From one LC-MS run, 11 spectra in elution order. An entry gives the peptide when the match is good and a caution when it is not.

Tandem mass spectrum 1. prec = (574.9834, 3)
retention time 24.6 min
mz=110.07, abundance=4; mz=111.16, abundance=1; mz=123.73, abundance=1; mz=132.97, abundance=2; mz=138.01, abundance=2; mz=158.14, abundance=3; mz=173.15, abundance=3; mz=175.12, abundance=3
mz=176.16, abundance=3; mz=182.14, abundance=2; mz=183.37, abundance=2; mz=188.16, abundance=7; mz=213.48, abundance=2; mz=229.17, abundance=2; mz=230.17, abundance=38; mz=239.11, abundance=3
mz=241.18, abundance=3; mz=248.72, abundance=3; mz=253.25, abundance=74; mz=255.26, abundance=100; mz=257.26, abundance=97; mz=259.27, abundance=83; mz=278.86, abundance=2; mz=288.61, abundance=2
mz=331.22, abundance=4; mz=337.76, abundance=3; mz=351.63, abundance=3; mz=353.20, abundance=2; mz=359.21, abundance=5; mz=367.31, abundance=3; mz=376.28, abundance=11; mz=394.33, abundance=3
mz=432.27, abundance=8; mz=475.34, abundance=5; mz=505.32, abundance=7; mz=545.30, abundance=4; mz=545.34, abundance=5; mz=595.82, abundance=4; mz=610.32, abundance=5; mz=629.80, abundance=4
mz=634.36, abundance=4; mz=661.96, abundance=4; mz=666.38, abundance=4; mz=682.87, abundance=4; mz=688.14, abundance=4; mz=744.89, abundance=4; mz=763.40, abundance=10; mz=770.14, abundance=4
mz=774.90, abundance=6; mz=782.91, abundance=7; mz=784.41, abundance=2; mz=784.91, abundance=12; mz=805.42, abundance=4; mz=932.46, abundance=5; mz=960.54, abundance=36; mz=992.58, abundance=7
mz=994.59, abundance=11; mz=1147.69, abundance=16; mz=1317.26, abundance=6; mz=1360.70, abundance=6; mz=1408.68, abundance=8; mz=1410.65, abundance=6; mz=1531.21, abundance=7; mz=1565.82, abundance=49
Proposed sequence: [TMT6plex]-EK[TMT6plex]EDEEEK[TMT6plex] [90%]
Peak assignments:
mz,ion
230.17,intact tag
960.54,b4
376.28,y1
763.40,y4
505.32,y2
359.21,b1
682.87,y7(2+)
545.30,b5(2+)
331.22,a1
634.36,y3

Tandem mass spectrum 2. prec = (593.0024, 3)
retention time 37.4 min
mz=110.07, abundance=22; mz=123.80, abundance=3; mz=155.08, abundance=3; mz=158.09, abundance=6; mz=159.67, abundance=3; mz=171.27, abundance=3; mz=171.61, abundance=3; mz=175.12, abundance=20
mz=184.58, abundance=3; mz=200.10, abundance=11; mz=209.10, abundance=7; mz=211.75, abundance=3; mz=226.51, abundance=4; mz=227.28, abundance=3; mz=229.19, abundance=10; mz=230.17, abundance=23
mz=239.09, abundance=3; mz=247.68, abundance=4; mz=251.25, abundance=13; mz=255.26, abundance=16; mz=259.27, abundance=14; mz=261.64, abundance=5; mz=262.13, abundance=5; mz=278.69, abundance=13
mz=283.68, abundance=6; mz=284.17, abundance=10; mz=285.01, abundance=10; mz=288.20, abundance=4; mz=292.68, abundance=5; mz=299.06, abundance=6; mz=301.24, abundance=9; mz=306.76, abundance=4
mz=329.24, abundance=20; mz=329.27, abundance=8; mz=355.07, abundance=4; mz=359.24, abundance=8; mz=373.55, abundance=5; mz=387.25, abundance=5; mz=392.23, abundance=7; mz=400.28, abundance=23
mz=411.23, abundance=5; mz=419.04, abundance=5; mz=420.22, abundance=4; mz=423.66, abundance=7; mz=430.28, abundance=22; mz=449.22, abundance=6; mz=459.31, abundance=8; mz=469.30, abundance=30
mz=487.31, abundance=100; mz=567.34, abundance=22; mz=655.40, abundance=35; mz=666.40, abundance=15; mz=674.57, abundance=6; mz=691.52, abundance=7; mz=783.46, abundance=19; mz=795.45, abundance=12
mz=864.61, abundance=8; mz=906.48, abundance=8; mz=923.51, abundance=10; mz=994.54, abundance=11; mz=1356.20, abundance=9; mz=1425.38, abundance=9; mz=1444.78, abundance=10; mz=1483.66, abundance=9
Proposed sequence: [TMT6plex]-VASPAQAQEVHAALR [99%]
Peak assignments:
mz,ion
487.31,b3
655.40,b5
469.30,b3-H2O
230.17,intact tag
400.28,b2
567.34,y5
430.28,y4
110.07,immonium H
175.12,y1
329.24,b1
783.46,b6
666.40,y6
795.45,y7
994.54,y9
200.10,int AQ
923.51,y8
284.17,y5(2+)
301.24,a1
459.31,a3
359.24,y3
906.48,y8-NH3
209.10,int HA
158.09,y1-NH3
288.20,y2

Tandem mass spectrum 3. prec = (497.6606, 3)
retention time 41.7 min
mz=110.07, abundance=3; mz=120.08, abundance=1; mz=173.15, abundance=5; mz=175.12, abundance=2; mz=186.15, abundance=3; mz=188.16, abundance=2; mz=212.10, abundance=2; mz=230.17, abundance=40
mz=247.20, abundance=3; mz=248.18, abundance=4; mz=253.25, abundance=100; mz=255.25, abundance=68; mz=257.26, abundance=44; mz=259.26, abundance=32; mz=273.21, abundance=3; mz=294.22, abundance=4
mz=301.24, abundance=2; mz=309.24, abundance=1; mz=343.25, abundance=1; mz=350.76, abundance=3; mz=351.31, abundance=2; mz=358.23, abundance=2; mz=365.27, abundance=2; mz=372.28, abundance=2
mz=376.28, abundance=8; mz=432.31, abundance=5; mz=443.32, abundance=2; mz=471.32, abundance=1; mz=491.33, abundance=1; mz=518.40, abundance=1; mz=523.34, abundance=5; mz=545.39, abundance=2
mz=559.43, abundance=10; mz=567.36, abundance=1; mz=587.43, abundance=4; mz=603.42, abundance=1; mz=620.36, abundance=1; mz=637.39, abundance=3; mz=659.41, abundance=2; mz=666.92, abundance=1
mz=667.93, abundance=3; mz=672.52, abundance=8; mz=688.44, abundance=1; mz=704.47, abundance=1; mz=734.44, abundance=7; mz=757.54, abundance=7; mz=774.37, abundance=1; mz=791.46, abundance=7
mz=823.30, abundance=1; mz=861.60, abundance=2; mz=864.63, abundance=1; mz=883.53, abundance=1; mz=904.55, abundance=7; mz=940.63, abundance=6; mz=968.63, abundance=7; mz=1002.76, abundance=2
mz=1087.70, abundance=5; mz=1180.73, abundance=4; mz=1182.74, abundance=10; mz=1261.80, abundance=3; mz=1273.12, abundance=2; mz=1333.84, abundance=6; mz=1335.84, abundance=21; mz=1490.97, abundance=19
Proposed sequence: [TMT6plex]-K[TMT6plex]LGPNFK[TMT6plex] [99%]
Peak assignments:
mz,ion
230.17,intact tag
1490.97,prec
559.43,a1
672.52,a2
376.28,y1
904.55,y6
757.54,b3
734.44,y4
791.46,y5
968.63,b5
940.63,a5
523.34,y2
294.22,b1(2+)
587.43,b1
350.76,b2(2+)
637.39,y3
120.08,immonium F
620.36,y3-NH3

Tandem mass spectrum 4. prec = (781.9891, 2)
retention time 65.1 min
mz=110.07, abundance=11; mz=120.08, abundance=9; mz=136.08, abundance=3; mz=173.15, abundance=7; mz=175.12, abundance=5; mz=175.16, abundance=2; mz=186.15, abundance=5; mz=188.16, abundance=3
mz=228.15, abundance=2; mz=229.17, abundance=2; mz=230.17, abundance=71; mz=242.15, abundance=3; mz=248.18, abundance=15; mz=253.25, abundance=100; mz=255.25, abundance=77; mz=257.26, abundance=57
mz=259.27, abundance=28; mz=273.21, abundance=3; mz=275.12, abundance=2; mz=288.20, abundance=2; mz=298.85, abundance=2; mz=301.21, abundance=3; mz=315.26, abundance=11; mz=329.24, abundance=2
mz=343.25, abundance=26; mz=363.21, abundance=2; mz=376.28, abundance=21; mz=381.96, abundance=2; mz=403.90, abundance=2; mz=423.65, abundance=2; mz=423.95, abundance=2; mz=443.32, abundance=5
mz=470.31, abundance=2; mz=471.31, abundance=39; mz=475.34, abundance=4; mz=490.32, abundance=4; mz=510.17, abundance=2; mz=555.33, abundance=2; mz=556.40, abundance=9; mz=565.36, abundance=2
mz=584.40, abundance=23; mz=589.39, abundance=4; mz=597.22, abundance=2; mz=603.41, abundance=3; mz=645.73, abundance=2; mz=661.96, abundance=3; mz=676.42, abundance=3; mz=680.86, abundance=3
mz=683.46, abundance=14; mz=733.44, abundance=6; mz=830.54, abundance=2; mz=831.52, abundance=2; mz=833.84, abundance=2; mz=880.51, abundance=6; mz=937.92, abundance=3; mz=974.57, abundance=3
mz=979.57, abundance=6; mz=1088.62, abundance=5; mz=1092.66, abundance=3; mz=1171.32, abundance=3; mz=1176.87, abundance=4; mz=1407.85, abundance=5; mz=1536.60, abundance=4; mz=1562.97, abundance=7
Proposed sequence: [TMT6plex]-LQIVFGSNVK[TMT6plex] [99%]
Peak assignments:
mz,ion
230.17,intact tag
471.31,b2
343.25,b1
584.40,b3
376.28,y1
683.46,b4
315.26,a1
120.08,immonium F
556.40,a3
1562.97,prec
979.57,y7
880.51,y6
733.44,y5
1088.62,b8
443.32,a2
589.39,y3
475.34,y2
676.42,y4
1092.66,y8
830.54,b5

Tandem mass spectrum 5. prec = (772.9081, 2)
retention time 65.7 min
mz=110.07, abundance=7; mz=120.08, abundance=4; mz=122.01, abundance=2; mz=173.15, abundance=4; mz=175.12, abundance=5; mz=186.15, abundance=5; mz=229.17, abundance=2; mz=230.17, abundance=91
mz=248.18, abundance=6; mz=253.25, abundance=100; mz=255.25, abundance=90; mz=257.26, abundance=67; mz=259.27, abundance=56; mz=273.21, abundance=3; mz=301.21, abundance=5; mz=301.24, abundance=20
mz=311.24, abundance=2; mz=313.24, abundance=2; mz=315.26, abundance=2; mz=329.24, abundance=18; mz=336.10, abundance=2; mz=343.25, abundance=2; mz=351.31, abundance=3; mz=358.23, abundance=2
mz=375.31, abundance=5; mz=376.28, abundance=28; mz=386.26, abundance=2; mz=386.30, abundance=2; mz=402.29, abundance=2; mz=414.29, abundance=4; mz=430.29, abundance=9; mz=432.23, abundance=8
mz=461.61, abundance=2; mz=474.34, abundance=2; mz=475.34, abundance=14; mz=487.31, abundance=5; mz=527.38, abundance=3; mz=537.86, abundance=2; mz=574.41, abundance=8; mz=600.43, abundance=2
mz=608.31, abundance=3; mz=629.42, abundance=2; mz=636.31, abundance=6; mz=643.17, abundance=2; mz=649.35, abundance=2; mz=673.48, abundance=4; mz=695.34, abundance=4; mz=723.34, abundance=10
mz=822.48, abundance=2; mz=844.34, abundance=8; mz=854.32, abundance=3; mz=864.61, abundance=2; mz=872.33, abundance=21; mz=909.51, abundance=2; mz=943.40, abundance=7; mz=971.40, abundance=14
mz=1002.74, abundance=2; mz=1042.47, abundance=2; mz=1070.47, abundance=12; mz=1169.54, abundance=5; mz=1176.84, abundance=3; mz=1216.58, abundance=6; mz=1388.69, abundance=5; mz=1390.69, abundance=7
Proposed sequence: [+229.1629]-VTGC[+45.9877]SC[+45.9877]VVVK[+229.1629] [90%]
Peak assignments:
mz,ion
230.17,intact tag
376.28,y1
872.33,b6
301.24,a1
329.24,b1
475.34,y2
971.40,b7
1070.47,b8
723.34,b5
430.29,b2
844.34,a6
574.41,y3
636.31,b4
1216.58,y9
487.31,b3
1169.54,b9
695.34,a5
673.48,y4
854.32,b6-H2O
608.31,a4
402.29,a2
909.51,y6
822.48,y5
336.10,int SC[+45.9877]V

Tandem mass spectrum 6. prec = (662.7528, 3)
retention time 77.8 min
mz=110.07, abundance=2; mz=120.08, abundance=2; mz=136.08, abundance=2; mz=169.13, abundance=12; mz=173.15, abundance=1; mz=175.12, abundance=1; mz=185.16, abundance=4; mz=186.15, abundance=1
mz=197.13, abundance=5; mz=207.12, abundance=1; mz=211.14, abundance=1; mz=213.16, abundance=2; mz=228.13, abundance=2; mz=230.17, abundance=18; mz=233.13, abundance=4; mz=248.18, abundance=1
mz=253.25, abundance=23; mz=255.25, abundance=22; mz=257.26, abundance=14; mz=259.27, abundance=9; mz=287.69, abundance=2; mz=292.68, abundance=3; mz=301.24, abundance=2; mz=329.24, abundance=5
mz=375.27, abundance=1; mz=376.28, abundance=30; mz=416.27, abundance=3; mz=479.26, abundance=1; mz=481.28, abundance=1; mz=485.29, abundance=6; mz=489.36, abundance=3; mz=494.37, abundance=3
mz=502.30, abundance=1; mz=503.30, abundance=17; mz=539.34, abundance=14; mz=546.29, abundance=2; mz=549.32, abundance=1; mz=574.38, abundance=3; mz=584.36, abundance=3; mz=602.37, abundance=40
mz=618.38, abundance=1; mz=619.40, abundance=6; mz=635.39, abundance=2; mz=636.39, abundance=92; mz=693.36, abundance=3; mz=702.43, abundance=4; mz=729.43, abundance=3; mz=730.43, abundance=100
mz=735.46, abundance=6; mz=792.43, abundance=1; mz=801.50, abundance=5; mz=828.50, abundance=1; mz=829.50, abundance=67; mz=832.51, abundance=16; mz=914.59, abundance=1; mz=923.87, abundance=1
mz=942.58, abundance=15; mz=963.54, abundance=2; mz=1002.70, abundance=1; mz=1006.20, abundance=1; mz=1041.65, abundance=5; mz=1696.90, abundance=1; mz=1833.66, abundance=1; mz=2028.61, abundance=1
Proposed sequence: [TMT6plex]-VSSVQVIVIPVPYK[TMT6plex] [99%]
Peak assignments:
mz,ion
730.43,b5
636.39,y3
829.50,b6
602.37,b4
376.28,y1
230.17,intact tag
503.30,b3
832.51,y5
942.58,b7
539.34,y2
169.13,int PV-CO
735.46,y4
485.29,b3-H2O
329.24,b1
801.50,a6
197.13,int PV
1041.65,b8
702.43,a5
185.16,int VI-CO
574.38,a4
416.27,b2
584.36,b4-H2O
213.16,int VI
228.13,int VQ
301.24,a1
136.08,immonium Y
618.38,y3-H2O
914.59,a7
211.14,int IP

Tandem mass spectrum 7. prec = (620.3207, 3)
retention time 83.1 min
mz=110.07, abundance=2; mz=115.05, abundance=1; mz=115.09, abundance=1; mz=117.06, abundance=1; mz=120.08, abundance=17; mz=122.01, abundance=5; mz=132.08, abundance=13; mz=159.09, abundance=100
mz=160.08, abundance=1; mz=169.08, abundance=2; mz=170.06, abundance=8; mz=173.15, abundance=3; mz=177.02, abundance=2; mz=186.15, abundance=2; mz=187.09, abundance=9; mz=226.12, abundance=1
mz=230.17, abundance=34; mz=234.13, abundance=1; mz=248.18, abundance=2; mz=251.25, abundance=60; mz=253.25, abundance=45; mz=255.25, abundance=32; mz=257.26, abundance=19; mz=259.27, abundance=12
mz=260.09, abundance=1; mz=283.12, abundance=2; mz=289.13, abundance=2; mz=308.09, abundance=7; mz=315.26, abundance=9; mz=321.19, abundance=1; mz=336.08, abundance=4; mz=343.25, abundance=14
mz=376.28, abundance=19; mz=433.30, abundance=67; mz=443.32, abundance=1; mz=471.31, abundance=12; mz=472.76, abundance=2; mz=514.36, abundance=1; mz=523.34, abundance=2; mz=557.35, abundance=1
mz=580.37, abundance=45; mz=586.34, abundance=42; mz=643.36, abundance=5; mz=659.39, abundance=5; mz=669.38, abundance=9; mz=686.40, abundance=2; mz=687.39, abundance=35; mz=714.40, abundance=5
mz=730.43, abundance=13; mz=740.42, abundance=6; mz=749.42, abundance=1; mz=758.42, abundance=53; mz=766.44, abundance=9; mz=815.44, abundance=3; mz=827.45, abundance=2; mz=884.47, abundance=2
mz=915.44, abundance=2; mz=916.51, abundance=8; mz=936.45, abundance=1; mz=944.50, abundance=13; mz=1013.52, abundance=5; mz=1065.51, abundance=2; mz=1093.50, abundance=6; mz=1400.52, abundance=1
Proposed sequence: [+229.1629]-IQDTAWC[+45.9877]WFGK[+229.1629] [45%]; or [+229.1629]-LQDTAWC[+45.9877]WFGK[+229.1629] [45%]
Peak assignments, assuming the first:
mz,ion
159.09,immonium W
433.30,y2
758.42,b5
580.37,y3
586.34,b3
687.39,b4
230.17,intact tag
376.28,y1
120.08,immonium F
343.25,b1
944.50,b6
730.43,a5
471.31,b2
315.26,a1
766.44,y4
669.38,b4-H2O
916.51,a6
308.09,int WC[+45.9877]-CO
1093.50,b7
740.42,b5-H2O
659.39,a4
336.08,int WC[+45.9877]
1065.51,a7
915.44,y5
749.42,y4-NH3
443.32,a2

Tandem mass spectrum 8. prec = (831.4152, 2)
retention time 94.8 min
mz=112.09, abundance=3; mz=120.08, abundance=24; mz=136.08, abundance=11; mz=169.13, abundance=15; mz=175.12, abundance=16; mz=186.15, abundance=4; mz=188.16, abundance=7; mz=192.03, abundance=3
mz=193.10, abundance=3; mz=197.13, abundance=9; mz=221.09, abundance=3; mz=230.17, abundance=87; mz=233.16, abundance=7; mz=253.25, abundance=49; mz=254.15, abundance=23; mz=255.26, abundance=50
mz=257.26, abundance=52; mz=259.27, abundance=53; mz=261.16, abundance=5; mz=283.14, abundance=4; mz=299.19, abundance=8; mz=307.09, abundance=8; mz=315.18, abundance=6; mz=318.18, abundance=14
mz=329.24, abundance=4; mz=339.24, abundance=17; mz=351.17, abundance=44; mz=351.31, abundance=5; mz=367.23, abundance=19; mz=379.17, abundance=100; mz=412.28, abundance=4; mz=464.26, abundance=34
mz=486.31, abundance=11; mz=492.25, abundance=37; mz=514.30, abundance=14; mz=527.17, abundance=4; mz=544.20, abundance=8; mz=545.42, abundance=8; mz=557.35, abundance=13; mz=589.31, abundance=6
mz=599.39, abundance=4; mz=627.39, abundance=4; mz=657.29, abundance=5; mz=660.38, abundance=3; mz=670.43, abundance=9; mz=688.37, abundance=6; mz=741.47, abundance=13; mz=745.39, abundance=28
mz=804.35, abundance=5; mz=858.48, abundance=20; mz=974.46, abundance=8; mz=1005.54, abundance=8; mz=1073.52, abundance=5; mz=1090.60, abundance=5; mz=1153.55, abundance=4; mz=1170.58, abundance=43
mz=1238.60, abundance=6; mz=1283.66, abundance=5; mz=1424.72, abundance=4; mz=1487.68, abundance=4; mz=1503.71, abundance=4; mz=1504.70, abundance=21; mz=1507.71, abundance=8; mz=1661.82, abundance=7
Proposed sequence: [+229.1629]-C[+45.9877]IPVGLFIGYC[+45.9877]R [90%]
Peak assignments:
mz,ion
379.17,b1
230.17,intact tag
351.17,a1
1170.58,y10
492.25,b2
464.26,a2
745.39,b5
120.08,immonium F
254.15,int PVG
858.48,b6
367.23,int IPVG
175.12,y1
169.13,int PV-CO
514.30,int PVGLF
318.18,int GLF
136.08,immonium Y
197.13,int PV
974.46,y8
307.09,y2-NH3
544.20,y4
1005.54,b7
233.16,int LF-CO
1661.82,prec
589.31,b3
688.37,b4
261.16,int LF
657.29,y5
1283.66,y11
1073.52,y9
804.35,y6
527.17,y4-NH3
627.39,int PVGLFI
1153.55,y10-NH3
112.09,immonium R-NH3
221.09,int GY
193.10,int GY-CO
660.38,a4

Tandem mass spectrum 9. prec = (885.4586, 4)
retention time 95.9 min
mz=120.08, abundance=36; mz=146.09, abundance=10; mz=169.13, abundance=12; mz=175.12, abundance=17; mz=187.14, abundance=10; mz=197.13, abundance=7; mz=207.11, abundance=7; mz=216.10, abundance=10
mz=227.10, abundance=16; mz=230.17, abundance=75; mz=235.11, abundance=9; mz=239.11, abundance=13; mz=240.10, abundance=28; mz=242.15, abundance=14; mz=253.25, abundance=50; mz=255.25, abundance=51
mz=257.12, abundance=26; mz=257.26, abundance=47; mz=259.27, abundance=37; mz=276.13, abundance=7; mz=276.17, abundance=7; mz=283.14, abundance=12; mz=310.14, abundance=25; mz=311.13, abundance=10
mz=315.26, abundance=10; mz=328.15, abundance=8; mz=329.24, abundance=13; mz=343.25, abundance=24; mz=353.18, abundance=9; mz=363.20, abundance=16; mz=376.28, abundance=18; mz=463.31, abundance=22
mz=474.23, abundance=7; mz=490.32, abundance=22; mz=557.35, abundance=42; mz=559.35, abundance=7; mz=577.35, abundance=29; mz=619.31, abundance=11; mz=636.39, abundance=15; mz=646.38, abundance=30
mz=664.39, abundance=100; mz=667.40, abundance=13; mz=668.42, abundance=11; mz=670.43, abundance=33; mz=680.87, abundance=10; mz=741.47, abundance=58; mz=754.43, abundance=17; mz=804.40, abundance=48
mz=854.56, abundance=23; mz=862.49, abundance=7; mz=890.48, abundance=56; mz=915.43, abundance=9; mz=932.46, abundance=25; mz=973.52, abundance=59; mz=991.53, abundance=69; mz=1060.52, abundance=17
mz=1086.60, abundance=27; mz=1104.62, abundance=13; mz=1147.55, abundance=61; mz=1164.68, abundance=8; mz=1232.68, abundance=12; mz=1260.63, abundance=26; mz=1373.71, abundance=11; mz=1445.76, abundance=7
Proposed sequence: [TMT6plex]-LFSSPETLQQLMSFQQALLSQQGQQQSTR [99%]
Peak assignments:
mz,ion
664.39,b4
230.17,intact tag
991.53,b7
1147.55,y10
973.52,b7-H2O
890.48,b6
804.40,y7
120.08,immonium F
646.38,b4-H2O
577.35,b3
1086.60,b8-H2O
257.12,int QQ
1260.63,y11
932.46,y8
310.14,int PET-H2O
343.25,b1
490.32,b2
1060.52,y9
175.12,y1
227.10,int PE
363.20,y3
636.39,a4
242.15,int LQ
1104.62,b8
1232.68,b9
1373.71,y12
619.31,y5
315.26,a1
216.10,int SQ
235.11,int FS
915.43,y8-NH3
328.15,int PET
276.17,y2
862.49,a6
276.13,int FQ
474.23,y4-NH3
559.35,b3-H2O
207.11,int FS-CO

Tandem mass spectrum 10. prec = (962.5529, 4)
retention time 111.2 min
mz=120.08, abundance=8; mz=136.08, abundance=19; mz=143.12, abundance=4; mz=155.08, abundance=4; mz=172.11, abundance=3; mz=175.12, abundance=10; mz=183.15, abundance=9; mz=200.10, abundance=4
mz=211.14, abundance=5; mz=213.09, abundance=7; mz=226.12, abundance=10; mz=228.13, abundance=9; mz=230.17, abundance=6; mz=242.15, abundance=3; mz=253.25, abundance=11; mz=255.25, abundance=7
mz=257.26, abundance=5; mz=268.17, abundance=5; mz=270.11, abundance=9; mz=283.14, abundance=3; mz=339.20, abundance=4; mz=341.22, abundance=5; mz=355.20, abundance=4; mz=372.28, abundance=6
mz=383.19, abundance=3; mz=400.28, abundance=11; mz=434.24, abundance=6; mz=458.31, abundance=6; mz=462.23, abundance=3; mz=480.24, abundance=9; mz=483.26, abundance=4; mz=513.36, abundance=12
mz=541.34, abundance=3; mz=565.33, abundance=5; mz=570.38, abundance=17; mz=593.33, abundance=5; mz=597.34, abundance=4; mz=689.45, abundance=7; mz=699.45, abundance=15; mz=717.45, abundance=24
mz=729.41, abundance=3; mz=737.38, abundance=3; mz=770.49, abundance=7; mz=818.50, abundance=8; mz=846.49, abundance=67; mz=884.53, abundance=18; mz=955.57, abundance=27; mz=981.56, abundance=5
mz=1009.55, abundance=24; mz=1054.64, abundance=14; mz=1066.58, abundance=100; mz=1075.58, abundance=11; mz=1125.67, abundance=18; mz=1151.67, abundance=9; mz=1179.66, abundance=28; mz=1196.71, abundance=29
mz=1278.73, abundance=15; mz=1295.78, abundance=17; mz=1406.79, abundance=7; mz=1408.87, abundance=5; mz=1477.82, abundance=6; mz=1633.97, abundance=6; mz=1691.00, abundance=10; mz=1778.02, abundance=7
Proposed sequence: [TMT6plex]-GILGFEYGIVQAPLGPDISGPQLVAAVANAGALGLLR [99%]
Peak assignments:
mz,ion
1066.58,b8
846.49,b6
1196.71,y13
1179.66,b9
955.57,y10
1009.55,b7
717.45,b5
136.08,immonium Y
1125.67,y12
884.53,y9
570.38,b4
1295.78,y14
699.45,y7
1278.73,b10
1054.64,y11
513.36,b3
400.28,b2
1691.00,y18
226.12,int PQ
175.12,y1
480.24,int PLGPD
228.13,int VQ
1151.67,a9
183.15,int PL-CO
270.11,int GPD
120.08,immonium F
818.50,a6
213.09,int PD
770.49,y8
689.45,a5
1406.79,b11
1778.02,y19
458.31,y4
1633.97,y17
1477.82,b12
230.17,intact tag
372.28,a2
1408.87,y15
268.17,int PLG
981.56,a7
593.33,int PLGPDI
341.22,int IVQ
211.14,int PL
339.20,int PQL
155.08,int GP
355.20,int ISGP
200.10,int QA
283.14,int GPQ
172.11,int QA-CO
383.19,int LGPD
242.15,int QL

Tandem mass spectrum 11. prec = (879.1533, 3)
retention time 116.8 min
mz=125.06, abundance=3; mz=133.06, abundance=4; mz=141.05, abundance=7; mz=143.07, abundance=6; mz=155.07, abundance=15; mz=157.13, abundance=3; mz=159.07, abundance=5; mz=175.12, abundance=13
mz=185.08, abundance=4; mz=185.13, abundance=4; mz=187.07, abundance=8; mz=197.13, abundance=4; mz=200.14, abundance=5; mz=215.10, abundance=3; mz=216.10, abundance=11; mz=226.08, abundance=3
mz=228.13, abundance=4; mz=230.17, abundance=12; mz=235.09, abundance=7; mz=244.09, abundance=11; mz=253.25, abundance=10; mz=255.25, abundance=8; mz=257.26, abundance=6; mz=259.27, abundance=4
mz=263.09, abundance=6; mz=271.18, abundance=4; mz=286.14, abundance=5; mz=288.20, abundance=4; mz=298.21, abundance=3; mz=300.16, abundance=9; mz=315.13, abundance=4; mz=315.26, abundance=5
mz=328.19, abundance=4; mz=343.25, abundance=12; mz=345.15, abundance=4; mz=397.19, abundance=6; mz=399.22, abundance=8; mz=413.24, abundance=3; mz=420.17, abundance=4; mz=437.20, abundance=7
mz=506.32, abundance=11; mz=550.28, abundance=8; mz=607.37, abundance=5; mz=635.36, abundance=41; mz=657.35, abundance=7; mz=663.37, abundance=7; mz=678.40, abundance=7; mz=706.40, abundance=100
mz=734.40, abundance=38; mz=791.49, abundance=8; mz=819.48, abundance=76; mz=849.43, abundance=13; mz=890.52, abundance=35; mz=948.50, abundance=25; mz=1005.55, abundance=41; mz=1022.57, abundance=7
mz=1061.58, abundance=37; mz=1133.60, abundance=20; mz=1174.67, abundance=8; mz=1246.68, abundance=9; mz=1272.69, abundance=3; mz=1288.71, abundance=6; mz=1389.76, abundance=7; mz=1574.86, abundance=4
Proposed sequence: [+229.1629]-LYEALADQLTNIIVDAILC[+45.9877]IR [90%]
Peak assignments:
mz,ion
706.40,b4
819.48,b5
1005.55,b7
635.36,b3
734.40,y6
1061.58,y9
890.52,b6
948.50,y8
1133.60,b8
175.12,y1
849.43,y7
343.25,b1
230.17,intact tag
216.10,int TN
244.09,int DQ
506.32,b2
1246.68,b9
300.16,int LAD
791.49,a5
187.07,int AD
550.28,y4
399.22,int IVDA
1174.67,y10
437.20,y3
663.37,y5
678.40,a4
1389.76,y12
235.09,int LC[+45.9877]-CO
263.09,int LC[+45.9877]
1288.71,y11
607.37,a3
286.14,int VDA
200.14,int NI-CO
315.26,a1
315.13,int ADQ
288.20,y2
185.13,int AL
420.17,y3-NH3
328.19,int IVD
228.13,int NI
271.18,y2-NH3
1574.86,b12
413.24,int DAIL
298.21,int AIL
215.10,int VD
157.13,int AL-CO

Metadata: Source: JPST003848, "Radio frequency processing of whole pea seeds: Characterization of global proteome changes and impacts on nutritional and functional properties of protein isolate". Species of origin: Lathyrus oleraceus subsp. oleraceus. Experimental condition: material: seed protein isolate. For digestion, trypsin was used. The mass spectrometer was Q Exactive.